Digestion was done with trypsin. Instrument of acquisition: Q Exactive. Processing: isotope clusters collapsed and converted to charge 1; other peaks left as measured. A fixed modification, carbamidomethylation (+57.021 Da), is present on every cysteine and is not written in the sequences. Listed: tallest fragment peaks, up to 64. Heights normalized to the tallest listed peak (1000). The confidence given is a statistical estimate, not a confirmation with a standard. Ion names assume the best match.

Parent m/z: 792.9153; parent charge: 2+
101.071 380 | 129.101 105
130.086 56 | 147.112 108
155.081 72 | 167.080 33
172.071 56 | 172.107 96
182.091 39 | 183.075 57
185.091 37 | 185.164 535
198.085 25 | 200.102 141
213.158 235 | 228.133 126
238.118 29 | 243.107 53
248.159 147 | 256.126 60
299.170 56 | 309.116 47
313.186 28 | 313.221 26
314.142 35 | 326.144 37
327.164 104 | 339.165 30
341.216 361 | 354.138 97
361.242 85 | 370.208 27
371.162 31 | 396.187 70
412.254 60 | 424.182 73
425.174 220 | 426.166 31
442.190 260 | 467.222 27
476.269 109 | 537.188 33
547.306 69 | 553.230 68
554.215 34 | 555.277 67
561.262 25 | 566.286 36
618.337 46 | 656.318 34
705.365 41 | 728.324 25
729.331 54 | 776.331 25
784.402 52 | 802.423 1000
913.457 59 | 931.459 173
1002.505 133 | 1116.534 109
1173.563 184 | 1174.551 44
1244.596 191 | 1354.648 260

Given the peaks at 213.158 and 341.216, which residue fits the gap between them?
The observed gap, 128.058, agrees with the residue mass of glutamine (Q), 128.059.

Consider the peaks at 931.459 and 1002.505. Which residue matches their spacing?
A residue mass of 71.037, that of alanine (A), matches the observed gap of 71.046.

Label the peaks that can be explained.
- y1, 147.112
- y6, 618.337
- y7, 705.365
- y8, 802.423
- y9, 931.459
- y10, 1002.505
- y11, 1116.534
- y12, 1173.563
- y13, 1244.596
- b2, 213.158
- b3, 341.216
- b4, 412.254
- y1-H2O, 129.101
- y1-NH3, 130.086
- y9-H2O, 913.457
- y14-H2O, 1354.648
- b6-NH3, 566.286
- a2, 185.164
- a3, 313.221
- p-NH3(2+), 784.402
- internal PS-H2O, 167.080
- internal GN, 172.071
- internal QA-CO, 172.107
- internal PS, 185.091
- internal QA, 200.102
- internal VQ, 228.133
- internal AGN, 243.107
- internal VQA, 299.170
- internal AGNA, 314.142
- internal QAGN, 371.162
- immonium Q, 101.071

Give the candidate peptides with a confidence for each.
LVQAGNAEPSVADVSK [98%]

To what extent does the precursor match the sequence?
Compared with the calculated m/z (792.9150), the error amounts to +0.3 ppm.

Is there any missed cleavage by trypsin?
No.

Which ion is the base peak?
Assignment for m/z 802.423: y8, i.e. the last 8 residues (PSVADVSK), charge 1+.